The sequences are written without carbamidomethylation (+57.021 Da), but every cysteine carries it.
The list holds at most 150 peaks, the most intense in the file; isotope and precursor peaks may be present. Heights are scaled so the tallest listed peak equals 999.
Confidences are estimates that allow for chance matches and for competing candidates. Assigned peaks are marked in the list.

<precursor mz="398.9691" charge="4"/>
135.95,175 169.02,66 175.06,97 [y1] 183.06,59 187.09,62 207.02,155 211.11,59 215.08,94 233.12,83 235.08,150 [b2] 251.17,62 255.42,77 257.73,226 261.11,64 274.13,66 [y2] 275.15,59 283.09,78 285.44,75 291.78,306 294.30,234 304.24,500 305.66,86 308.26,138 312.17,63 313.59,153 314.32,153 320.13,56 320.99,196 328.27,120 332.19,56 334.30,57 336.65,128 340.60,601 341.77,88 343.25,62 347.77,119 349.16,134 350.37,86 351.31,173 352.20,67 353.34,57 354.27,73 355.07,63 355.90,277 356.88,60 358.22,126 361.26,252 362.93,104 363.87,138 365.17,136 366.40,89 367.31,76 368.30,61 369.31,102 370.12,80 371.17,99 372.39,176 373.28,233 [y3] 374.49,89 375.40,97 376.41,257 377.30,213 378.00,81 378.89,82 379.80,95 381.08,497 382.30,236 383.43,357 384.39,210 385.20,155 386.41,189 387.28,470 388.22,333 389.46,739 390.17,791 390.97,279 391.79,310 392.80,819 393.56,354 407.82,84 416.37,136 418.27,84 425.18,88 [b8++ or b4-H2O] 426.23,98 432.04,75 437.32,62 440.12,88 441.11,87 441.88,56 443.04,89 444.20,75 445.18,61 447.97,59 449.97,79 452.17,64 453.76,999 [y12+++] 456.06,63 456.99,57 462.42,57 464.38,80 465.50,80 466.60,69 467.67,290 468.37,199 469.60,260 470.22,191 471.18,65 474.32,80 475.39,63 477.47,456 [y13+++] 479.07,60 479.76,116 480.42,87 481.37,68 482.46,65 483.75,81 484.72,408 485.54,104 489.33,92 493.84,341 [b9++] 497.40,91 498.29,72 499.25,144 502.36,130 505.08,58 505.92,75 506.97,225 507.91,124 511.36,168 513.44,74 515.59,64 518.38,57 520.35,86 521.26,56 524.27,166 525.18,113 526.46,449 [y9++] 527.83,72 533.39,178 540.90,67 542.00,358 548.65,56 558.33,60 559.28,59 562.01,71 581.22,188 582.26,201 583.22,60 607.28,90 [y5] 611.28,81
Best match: YAHAVLGHHPHVVR, probability 0.99
PTMs: none; Elemental formula: C73H109N25O16; Theoretical neutral mass: 1591.8484 Da; Mass error: -0.7 ppm; Intensity explained: 13%; Bonds covered: 7 of 13; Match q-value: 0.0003; Neutral mass: 1591.847 Da; Residues the ladder does not order: H3-V5, L6-H9, P10-H11

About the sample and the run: Recorded for this sample: run type: standard; material: synthetic tryptic peptide pool. The fragmentation method was CID, and the measurements were made on Orbitrap Fusion ETD. MS2 resolution: low (0.5 m/z tolerance). Sample: chemically synthesised peptides.